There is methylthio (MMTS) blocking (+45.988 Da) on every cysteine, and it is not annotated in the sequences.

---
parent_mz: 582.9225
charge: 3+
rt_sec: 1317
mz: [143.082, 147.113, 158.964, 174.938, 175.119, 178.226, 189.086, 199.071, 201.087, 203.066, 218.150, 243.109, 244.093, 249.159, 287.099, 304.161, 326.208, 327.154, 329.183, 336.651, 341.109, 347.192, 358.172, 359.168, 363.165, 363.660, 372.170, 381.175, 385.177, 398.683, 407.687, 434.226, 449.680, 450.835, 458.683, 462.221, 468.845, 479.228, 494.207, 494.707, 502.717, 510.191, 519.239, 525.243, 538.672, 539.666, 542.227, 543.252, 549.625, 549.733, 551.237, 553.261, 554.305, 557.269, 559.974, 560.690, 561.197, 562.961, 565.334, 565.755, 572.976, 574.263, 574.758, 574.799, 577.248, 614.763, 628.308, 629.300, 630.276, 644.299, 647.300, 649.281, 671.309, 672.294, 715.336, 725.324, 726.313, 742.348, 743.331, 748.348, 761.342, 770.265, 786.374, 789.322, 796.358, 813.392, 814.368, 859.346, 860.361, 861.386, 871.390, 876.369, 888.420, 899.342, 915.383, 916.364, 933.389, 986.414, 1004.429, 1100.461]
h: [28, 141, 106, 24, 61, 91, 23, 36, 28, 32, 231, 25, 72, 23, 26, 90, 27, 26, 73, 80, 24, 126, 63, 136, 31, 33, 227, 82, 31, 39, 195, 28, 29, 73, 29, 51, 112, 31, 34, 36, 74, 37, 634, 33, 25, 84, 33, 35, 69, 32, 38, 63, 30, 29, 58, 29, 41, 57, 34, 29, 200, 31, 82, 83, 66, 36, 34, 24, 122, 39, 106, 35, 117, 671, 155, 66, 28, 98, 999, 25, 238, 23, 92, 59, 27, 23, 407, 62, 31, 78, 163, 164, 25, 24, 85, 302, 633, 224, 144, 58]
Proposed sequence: DSRPSQ[Deamidated]AAGDNQGDEAK, confident, 99%
PTMs: deamidation on Q6
Mass error: +0.2 ppm
Explained intensity: 74%
Organism: Mus musculus
Peak assignments: 147.113: y1; 218.150: y2; 347.192: y3; 462.221: y4; 519.239: y5; 647.300: y6; 761.342: y7; 381.175: y7++; 876.369: y8; 933.389: y9; 1004.429: y10; 502.717: y10++; 203.066: b2; 359.168: b3; 543.252: b5; 672.294: b6; 336.651: b6++; 743.331: b7; 372.170: b7++; 814.368: b8; 407.687: b8++; 871.390: b9; 986.414: b10; 1100.461: b11; 614.763: b12++; 329.183: y3-H2O; 630.276: y6-NH3; 859.346: y8-NH3; 915.383: y9-H2O; 916.364: y9-NH3; 458.683: y9-NH3++; 494.207: y10-NH3++; 525.243: b5-H2O; 725.324: b7-H2O; 363.165: b7-H2O++; 363.660: b7-NH3++; 796.358: b8-H2O; 398.683: b8-H2O++; 644.299: a6; 715.336: a7; 786.374: a8; 577.248: prec-NH3+++; 143.082: internal AA; 201.087: internal Q[Deamidated]A; 243.109: internal NQ; 244.093: internal AGD; 287.099: internal GDN; 494.707: y10-NH3++ isotope

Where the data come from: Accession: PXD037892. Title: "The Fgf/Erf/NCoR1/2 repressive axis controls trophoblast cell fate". The analysed material came from Mus musculus. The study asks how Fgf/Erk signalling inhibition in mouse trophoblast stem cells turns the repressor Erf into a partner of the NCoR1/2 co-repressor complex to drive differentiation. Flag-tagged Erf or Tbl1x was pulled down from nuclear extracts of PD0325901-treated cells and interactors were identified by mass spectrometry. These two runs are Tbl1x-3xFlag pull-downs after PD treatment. Enzyme: trypsin. The experiment used HCD for fragmentation.